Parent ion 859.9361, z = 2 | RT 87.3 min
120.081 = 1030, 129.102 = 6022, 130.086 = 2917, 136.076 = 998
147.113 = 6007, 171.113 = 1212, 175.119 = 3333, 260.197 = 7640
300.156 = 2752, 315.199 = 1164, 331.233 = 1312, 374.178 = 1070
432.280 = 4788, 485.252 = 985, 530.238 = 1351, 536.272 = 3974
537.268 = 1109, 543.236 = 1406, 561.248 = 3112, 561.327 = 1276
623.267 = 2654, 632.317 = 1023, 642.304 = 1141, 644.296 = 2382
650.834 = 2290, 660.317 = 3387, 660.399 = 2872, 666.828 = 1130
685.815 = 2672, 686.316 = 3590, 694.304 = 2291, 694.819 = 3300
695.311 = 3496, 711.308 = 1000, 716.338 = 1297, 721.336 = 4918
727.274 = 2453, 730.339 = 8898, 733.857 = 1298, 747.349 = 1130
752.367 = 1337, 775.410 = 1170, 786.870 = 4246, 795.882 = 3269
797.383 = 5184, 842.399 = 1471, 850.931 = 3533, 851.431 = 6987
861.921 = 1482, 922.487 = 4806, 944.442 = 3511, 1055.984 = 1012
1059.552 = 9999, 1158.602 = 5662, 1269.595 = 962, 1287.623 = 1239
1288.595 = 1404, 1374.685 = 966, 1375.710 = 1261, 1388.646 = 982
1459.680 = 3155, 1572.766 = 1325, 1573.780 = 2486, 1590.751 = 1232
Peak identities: [(147.113, "y1"), (260.197, "y2"), (331.233, "y3"), (432.280, "y4"), (561.327, "y5"), (660.399, "y6"), (775.410, "y7"), (922.487, "y8"), (1059.552, "y9"), (1158.602, "y10"), (1374.685, "y12"), (752.367, "y13++"), (1590.751, "y14"), (795.882, "y14++"), (561.248, "b5"), (660.317, "b6"), (797.383, "b7"), (944.442, "b8"), (530.238, "b9++"), (644.296, "b11++"), (1388.646, "b12"), (694.819, "b12++"), (1459.680, "b13"), (730.339, "b13++"), (1572.766, "b14"), (786.870, "b14++"), (129.102, "y1-H2O"), (130.086, "y1-NH3"), (543.236, "b5-H2O"), (642.304, "b6-H2O"), (1269.595, "b11-H2O"), (685.815, "b12-H2O++"), (686.316, "b12-NH3++"), (721.336, "b13-H2O++"), (850.931, "parent-H2O++"), (851.431, "parent-NH3++"), (120.081, "imm(F)"), (1573.780, "b14 13C")]
Peptide candidates: {"KSESEVHFDVETAIK": "99%"}
Chemical formula: C75H119N19O27; Calculated monoisotopic mass: 1717.8523 Da; Precursor mass error: +3.1 ppm; Intensity explained: 75%; Bonds covered: 13 of 14; Source protein: Vacuolar protein sorting-associated protein 11 homolog (VPS11, Q9H270); Position in protein: 477-491; Order not fixed by the main ion series: S4-E5

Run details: Species sampled: Homo sapiens. Proteins were proteolysed with trypsin. Dissociation method: HCD.